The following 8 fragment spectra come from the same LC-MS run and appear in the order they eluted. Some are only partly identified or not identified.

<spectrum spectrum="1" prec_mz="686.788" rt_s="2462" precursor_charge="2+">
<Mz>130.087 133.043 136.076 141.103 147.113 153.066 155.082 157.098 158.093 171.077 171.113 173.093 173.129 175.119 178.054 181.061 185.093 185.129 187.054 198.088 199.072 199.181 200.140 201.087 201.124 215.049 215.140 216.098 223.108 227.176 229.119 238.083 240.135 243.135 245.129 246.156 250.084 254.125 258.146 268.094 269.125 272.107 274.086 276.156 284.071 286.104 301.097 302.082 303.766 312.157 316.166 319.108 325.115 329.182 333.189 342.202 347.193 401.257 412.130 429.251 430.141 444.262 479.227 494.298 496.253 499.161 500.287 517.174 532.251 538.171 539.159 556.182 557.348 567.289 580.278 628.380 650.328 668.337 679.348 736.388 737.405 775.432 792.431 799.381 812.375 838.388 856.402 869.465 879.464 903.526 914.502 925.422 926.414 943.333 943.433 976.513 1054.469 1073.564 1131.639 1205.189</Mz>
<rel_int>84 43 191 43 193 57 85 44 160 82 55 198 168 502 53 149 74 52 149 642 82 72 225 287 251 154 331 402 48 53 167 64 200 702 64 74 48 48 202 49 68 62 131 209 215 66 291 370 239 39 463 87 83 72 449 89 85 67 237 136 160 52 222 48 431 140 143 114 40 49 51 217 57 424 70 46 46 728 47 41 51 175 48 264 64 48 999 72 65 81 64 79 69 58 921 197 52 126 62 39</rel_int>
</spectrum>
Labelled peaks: 133.043 -> a1 | 136.076 -> imm(Y) | 155.082 -> int(TA-H2O) | 158.093 -> y1-NH3 | 171.077 -> int(SQ(-nh3)-CO) | 173.093 -> int(TA) | 175.119 -> y1 | 181.061 -> int(SQ(-nh3)-H2O) | 199.072 -> int(SQ(-nh3)) | 268.094 -> int(SQ(-nh3)S-H2O) | 286.104 -> int(SQ(-nh3)S) | 301.097 -> b3-H2O | 316.166 -> y3-NH3 | 319.108 -> b3 | 333.189 -> y3 | 412.130 -> b4-H2O | 430.141 -> b4 | 479.227 -> y4-NH3 | 496.253 -> y4 | 499.161 -> b5-H2O | 517.174 -> b5 | 556.182 -> b6-H2O | 567.289 -> y5 | 650.328 -> y6-H2O | 668.337 -> y6 | 799.381 -> y7 | 838.388 -> y8-H2O | 856.402 -> y8 | 925.422 -> y9-H2O | 926.414 -> y9-NH3 | 943.433 -> y9 | 1054.469 -> y10
Putative IDs:
* C(cam)ASQ(-nh3)SGMTAYGTR [65%]

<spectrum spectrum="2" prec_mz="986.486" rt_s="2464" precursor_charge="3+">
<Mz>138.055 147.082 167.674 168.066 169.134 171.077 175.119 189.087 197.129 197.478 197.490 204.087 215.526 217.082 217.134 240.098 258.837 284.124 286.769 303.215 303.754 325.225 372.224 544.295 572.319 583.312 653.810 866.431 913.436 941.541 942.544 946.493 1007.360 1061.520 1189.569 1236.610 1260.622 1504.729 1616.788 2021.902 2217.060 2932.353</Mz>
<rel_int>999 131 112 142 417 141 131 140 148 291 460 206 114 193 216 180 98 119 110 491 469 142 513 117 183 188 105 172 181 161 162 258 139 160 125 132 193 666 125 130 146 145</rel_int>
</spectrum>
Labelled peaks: 189.087 -> a2 | 217.082 -> b2 | 284.124 -> int(EGP) | 303.215 -> y2 | 325.225 -> int(PVK) | 572.319 -> y5 | 583.312 -> int(PVKEE) | 653.810 -> b12-H2O²⁺ | 946.493 -> y9 | 1061.520 -> y10 | 1189.569 -> y11 | 1260.622 -> y12 | 1504.729 -> y14
Putative IDs:
* SEPVKEEGPELEQPFAQDTSSVGPDRK as its M+1 isotope [90%]
Mods: none | Formula: C126H198N34O48 | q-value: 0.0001

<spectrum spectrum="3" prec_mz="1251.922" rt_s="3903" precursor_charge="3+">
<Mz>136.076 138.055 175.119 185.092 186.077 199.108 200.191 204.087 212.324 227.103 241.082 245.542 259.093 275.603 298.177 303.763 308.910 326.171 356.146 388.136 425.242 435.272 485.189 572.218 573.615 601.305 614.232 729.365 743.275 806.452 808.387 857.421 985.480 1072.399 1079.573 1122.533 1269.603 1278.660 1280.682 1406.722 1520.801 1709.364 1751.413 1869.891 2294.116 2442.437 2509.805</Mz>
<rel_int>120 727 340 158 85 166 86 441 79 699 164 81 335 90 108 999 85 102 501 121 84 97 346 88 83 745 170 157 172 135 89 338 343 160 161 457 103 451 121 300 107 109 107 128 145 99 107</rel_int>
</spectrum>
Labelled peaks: 175.119 -> y1 | 185.092 -> b2-H2O | 298.177 -> b3-H2O | 326.171 -> int(PEV) | 356.146 -> int(PEE) | 388.136 -> int(EEE) | 425.242 -> int(PEVV) | 485.189 -> int(PEEE) | 601.305 -> y6 | 614.232 -> int(PEEEE) | 729.365 -> y8 | 743.275 -> int(PEEEEE) | 857.421 -> y9 | 985.480 -> y10 | 1122.533 -> y11 | 1269.603 -> y12
Putative IDs:
* TTIPEEEEEEEAAPEVVVEEELFHQQGAPGASNR as its M+3 isotope [60%]

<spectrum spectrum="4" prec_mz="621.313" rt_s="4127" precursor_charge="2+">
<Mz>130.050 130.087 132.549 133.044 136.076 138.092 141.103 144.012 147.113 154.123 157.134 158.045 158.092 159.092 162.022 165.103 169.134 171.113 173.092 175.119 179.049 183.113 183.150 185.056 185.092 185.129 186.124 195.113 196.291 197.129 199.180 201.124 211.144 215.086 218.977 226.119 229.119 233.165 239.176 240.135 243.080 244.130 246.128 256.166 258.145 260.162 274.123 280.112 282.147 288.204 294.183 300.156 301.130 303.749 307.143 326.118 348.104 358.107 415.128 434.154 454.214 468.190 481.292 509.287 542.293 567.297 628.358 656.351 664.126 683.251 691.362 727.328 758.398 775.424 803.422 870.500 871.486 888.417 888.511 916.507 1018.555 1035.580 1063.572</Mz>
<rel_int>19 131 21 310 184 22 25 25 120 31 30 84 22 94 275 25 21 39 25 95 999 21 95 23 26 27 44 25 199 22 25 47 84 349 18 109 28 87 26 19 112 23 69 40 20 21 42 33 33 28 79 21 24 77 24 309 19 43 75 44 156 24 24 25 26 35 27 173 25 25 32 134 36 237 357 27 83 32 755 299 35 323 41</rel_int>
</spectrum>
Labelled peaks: 133.044 -> imm(C(cam)) | 179.049 -> y1 | 282.147 -> int(PPS) | 326.118 -> y2 | 481.292 -> a5 | 509.287 -> b5 | 628.358 -> a6 | 656.351 -> b6 | 775.424 -> a7 | 803.422 -> b7 | 888.511 -> a8 | 916.507 -> b8 | 1035.580 -> a9 | 1063.572 -> b9
Putative IDs:
* RPPSAFFLFC(cam) [98%]
Mods: carbamidomethylation on C10 | Formula: C60H84N14O13S | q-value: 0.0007

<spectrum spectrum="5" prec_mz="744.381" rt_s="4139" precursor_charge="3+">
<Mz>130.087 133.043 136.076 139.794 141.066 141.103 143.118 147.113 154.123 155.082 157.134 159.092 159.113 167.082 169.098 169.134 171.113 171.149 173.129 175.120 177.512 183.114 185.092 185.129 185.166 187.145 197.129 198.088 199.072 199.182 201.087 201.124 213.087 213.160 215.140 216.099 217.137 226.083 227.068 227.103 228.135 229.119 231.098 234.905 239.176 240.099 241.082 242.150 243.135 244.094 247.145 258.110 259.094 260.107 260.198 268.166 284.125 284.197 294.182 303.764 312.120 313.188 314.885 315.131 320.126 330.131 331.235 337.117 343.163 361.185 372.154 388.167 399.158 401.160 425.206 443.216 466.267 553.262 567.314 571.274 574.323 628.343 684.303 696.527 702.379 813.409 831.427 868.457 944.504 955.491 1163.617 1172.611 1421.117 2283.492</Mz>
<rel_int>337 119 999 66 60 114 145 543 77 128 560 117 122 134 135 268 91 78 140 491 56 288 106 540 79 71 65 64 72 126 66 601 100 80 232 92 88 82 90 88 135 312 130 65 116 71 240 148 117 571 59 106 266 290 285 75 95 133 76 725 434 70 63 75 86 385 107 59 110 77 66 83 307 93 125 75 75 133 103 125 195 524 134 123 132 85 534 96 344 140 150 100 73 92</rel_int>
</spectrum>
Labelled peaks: 130.087 -> y1-NH3 | 147.113 -> y1 | 231.098 -> a2 | 241.082 -> b2-H2O | 259.094 -> b2 | 260.198 -> y2 | 312.120 -> b3-H2O | 313.188 -> int(ALQ) | 315.131 -> int(NEA) | 330.131 -> b3 | 331.235 -> y3 | 343.163 -> int(VQD) | 372.154 -> int(EQN) | 388.167 -> int(QMQ) | 425.206 -> b4-H2O | 443.216 -> b4 | 553.262 -> b5-H2O | 571.274 -> b5 | 574.323 -> y5 | 684.303 -> b6-H2O | 702.379 -> y6 | 813.409 -> y7-H2O | 831.427 -> y7 | 944.504 -> y8 | 1172.611 -> y10
Putative IDs:
* EEALQMQVQDILEQNEALK as its M+2 isotope [98%]
Mods: none | Formula: C94H157N25O35S | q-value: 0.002

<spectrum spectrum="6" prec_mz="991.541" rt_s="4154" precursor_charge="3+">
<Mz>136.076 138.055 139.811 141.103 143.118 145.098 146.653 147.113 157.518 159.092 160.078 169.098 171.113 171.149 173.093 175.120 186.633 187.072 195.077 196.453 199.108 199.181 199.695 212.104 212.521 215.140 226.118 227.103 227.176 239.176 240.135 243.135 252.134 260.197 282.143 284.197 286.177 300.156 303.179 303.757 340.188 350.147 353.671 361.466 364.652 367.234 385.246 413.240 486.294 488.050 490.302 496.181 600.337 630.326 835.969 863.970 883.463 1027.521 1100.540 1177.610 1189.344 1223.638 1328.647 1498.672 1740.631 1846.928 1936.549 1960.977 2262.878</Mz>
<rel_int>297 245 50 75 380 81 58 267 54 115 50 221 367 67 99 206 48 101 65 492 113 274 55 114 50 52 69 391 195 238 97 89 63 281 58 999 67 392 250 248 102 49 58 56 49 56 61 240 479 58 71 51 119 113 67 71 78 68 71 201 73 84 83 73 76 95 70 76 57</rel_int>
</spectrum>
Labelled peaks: 136.076 -> imm(Y) | 143.118 -> a2 | 147.113 -> y1 | 171.113 -> b2 | 240.135 -> int(PAA) | 260.197 -> y2 | 284.197 -> b3 | 340.188 -> int(IEP) | 486.294 -> y4 | 600.337 -> y5 | 1223.638 -> y21²⁺
Putative IDs:
* GLLIEPAANNYLLAERDIYLENPEIK as its M+1 isotope [90%]
Mods: none | Formula: C135H215N33O42 | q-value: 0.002 | Protein's organism: Equus caballus

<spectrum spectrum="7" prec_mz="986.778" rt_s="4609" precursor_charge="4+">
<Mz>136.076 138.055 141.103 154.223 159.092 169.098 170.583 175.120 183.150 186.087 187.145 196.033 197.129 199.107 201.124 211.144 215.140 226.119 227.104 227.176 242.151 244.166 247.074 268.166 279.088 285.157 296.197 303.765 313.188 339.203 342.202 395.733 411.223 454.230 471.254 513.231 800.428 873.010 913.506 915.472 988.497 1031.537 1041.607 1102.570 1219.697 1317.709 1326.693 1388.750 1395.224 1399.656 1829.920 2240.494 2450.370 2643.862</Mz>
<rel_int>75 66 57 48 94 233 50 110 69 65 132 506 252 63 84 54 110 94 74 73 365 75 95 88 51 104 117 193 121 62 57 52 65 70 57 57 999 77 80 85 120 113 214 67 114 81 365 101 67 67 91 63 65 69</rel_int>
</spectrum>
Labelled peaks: 175.120 -> y1 | 242.151 -> b3 | 285.157 -> int(GLN) | 313.188 -> b4 | 411.223 -> int(IPAE) | 471.254 -> b6 | 513.231 -> int(PTNEA) | 800.428 -> y7 | 913.506 -> y8 | 915.472 -> y16²⁺ | 1041.607 -> y9 | 1317.709 -> y11 | 1388.750 -> y12 | 1829.920 -> y16
Putative IDs:
* AAVAASGLNTLLEGDGQFTLLAPTNEAFEKIPAETLNR as its M+1 isotope [80%]
* AAVAASGLN(deam)TLLEGDGQFTLLAPTNEAFEKIPAETLNR [5%]
The 1 Da shift has two readings: isotope or deamidation.
Protein's organism: Equus caballus

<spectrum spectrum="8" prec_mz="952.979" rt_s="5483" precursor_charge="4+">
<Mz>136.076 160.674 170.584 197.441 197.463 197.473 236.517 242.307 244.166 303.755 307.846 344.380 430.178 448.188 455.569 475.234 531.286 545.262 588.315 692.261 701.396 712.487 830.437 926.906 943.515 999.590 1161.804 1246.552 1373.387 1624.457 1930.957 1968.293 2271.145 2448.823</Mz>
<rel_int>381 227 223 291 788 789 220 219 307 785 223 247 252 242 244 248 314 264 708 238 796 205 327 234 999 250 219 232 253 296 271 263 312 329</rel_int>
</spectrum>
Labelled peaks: 136.076 -> imm(Y) | 430.178 -> b4-H2O | 448.188 -> b4 | 531.286 -> y5 | 588.315 -> y6 | 701.396 -> y7 | 830.437 -> y8 | 943.515 -> y9
Putative IDs:
* C(cam)SSILLN(deam)GKEQPLDEELKDAFQNAYLELGGLGER as its M+1 isotope [45%]
* C(cam)SSILLNGKEQPLDEELKDAFQN(deam)AYLELGGLGER as its M+1 isotope [10%]

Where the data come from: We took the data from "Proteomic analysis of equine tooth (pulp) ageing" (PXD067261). Sampled organism(s): Equus caballus. The sample: material: dental pulp of cheek tooth; extract: guanidine hydrochloride extract. The digest was prepared with trypsin. Instrument for these spectra: Q Exactive HF.